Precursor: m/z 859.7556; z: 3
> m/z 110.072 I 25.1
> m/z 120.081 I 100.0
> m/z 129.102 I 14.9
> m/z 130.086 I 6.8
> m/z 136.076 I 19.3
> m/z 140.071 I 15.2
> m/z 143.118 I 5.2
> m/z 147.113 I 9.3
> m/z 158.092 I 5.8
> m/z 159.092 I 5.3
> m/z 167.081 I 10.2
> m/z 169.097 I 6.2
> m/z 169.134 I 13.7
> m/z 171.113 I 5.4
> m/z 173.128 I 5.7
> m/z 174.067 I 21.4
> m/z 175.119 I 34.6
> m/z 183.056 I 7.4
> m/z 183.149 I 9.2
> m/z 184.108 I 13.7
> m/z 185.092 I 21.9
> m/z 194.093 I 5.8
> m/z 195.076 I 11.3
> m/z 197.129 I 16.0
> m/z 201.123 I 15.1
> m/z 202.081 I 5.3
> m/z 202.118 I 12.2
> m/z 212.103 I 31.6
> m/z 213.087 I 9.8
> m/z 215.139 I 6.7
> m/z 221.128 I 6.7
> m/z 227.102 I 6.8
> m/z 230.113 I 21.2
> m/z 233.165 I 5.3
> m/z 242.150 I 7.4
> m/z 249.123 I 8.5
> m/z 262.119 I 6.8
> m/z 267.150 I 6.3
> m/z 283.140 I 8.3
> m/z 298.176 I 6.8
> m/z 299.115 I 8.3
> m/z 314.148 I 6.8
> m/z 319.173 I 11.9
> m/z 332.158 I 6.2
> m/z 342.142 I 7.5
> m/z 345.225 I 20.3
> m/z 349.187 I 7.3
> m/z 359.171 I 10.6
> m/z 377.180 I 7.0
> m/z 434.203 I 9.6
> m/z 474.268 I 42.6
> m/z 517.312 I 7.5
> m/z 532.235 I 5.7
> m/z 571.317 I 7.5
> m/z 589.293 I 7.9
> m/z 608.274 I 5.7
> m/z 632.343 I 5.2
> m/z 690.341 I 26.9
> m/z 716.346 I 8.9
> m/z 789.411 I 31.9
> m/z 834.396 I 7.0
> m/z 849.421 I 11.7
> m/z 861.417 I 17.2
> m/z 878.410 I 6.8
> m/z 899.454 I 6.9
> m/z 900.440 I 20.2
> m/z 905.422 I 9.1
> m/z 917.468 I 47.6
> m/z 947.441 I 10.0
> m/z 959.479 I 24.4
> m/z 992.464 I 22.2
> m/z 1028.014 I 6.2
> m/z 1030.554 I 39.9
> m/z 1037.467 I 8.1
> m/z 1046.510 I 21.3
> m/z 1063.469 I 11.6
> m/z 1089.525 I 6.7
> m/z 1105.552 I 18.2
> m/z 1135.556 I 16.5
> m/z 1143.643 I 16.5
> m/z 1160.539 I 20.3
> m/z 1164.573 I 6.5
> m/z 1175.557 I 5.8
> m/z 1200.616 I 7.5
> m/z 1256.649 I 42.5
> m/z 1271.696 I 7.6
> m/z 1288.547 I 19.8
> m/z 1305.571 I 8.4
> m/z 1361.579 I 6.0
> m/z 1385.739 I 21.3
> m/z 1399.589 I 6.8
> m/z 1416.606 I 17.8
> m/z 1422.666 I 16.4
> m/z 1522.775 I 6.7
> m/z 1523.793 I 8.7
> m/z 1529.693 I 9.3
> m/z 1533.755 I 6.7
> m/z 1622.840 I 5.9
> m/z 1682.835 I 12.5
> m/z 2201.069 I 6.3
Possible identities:
1) QTFFTGNVC[Carbamidomethyl]HNQLIQVTDEGIR: 99%
PTMs: carbamidomethylation on C9; Formula: C111H173N33O36S; Error: +0.3 ppm; Intensity explained: 50%; Bonds covered: 14 of 21; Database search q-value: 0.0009; Neutral mass: 2576.245 Da; Order not fixed by the main ion series: Q1-T2, F4-V8, C9-H10, G20-I21
Fragment annotation: 175.119 -> y1+ +R, 345.225 -> y3+ +GI, 474.268 -> y4+ +E, 589.293 -> y5+ +D, 690.341 -> y6+ +T, 789.411 -> y7+ +V, 917.468 -> y8+ +Q, 1030.554 -> y9+ +I, 1143.643 -> y10+ +L, 1271.696 -> y11+ +Q, 1385.739 -> y12+ +N, 1682.835 -> y14+ +C[Carbamidomethyl]H, 2201.069 -> y19+, 230.113 -> b2+ +QT, 377.180 -> b3+ +F, 158.092 -> y1-NH3+, 899.454 -> y8-H2O+, 900.440 -> y8-NH3+, 212.103 -> b2-H2O+, 213.087 -> b2-NH3+, 359.171 -> b3-H2O+, 608.274 -> b5-NH3+, 878.410 -> b8-NH3+, 1288.547 -> b11-H2O+, 1416.606 -> b12-H2O+, 1529.693 -> b13-H2O+, 202.118 -> a2+, 349.187 -> a3+, 143.118 -> internal GI-CO, 171.113 -> internal GI, 173.128 -> internal VT-CO, 201.123 -> internal VT, 221.128 -> internal TF-CO, 242.150 -> internal QL, 249.123 -> internal TF, 110.072 -> imm(H), 120.081 -> imm(F)

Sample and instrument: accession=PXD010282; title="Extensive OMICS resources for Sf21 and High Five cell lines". The study covers Spodoptera frugiperda and Trichoplusia ni. Sample conditions: strain: Sf21; material: cells; extract: tryptic peptides, high pH reversed-phase prefractionated; method: MaxQuant Andromeda peak list, HCD FTMS. The digest was prepared with trypsin. These are deconvoluted peaks, so an ion of higher charge, the precursor included, can appear at its 1+ m/z.